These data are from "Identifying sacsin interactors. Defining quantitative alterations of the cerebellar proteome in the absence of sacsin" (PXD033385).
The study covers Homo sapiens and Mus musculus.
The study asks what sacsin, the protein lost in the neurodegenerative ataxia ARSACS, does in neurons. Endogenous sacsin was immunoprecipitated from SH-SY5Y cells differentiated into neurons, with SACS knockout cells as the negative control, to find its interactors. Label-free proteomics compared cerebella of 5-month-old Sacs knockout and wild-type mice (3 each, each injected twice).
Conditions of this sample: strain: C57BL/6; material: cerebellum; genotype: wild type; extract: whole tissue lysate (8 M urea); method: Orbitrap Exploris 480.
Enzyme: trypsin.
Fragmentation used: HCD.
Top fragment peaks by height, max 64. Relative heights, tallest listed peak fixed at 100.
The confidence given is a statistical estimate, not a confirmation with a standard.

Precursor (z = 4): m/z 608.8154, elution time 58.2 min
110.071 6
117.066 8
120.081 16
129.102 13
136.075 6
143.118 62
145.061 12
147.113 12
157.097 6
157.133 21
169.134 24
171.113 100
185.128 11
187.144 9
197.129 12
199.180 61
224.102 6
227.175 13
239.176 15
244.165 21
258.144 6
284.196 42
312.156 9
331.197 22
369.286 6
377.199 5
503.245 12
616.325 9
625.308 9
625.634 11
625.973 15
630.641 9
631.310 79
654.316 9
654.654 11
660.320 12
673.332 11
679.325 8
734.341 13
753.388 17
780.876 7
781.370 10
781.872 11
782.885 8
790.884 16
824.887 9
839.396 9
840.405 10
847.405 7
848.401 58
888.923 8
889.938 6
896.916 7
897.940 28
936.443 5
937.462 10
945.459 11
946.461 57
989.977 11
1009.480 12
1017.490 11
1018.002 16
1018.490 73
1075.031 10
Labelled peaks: none
Call: unidentified
Precursor neutral mass: 2431.232 Da